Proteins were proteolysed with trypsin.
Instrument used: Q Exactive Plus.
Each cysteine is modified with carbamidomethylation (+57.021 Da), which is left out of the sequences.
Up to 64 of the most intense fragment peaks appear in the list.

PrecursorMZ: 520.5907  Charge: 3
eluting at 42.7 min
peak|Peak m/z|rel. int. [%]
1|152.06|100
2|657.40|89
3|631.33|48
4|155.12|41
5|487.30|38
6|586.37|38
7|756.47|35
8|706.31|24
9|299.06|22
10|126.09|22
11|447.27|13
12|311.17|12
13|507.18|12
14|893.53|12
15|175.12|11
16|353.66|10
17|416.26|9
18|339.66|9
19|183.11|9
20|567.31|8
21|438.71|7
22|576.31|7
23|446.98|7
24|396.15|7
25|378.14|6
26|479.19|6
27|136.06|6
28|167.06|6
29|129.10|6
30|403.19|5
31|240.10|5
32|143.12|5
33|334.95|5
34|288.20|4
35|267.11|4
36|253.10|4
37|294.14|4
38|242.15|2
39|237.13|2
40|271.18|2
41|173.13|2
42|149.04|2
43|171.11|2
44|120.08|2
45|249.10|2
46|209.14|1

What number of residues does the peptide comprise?
It has 13 residues.

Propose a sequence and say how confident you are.
S[+79.9663]LQEEHVAVAQLR [99%]

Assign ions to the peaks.
- 657.40: y6
- 631.33: y11-H2O++
- 487.30: y4
- 586.37: y5
- 756.47: y7
- 706.31: b6-H3PO4
- 447.27: y8++
- 311.17: b3-H3PO4
- 893.53: y8
- 175.12: y1
- 353.66: b6-H3PO4++
- 416.26: y3
- 183.11: b2-H3PO4
- 567.31: y10-H2O++
- 438.71: b8-H3PO4++
- 576.31: y10++
- 396.15: internal EEH
- 378.14: internal EEH-H2O
- 479.19: b8-NH3++
- 403.19: b7-H3PO4++
- 143.12: internal VA-CO
- 288.20: y2
- 267.11: internal EH
- 253.10: a2
- 242.15: internal LQ
- 237.13: internal HV
- 271.18: y2-NH3
- 171.11: internal VA
- 249.10: internal EH-H2O
- 209.14: internal HV-CO

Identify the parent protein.
Plectin (PLEC, Q15149), residues 1732 to 1744.

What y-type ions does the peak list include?
y1, y2, y3, y4, y5, y6, y7, y8 and y10.

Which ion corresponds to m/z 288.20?
Ion y2 is the peak at m/z 288.20: the last 2 residues (LR), charge 1+.